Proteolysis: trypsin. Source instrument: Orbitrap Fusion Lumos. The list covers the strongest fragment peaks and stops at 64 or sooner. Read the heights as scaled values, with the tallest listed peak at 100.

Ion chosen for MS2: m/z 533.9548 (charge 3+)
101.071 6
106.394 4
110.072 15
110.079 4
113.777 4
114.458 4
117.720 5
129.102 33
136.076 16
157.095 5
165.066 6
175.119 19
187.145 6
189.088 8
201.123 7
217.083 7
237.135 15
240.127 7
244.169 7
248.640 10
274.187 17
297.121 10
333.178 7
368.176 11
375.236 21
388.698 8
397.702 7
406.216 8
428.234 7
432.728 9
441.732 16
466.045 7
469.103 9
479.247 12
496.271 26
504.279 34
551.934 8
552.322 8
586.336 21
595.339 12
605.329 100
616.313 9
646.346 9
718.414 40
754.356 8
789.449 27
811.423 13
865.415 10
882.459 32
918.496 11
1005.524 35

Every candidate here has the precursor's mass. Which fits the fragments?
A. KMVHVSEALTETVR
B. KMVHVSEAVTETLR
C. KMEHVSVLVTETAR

Candidate A, KMVHVSEALTETVR.

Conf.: very strong
Assigned peaks: {"y1": 175.119, "y2": 274.187, "y3": 375.236, "y4": 504.279, "y5": 605.329, "y6": 718.414, "y7": 789.449, "y8": 918.496, "y9": 1005.524, "b4": 496.271, "b4(2+)": 248.640, "b5": 595.339, "b7": 811.423, "b7(2+)": 406.216, "b8": 882.459, "b8(2+)": 441.732, "b4-NH3": 479.247, "b4-NH3(2+)": 240.127, "b6-NH3(2+)": 333.178, "b7-NH3(2+)": 397.702, "b8-NH3": 865.415, "b8-H2O(2+)": 432.728, "internal SE-CO": 189.088, "internal TV": 201.123, "internal SE": 217.083, "internal VH": 237.135, "internal MVH": 368.176, "immonium H": 110.072}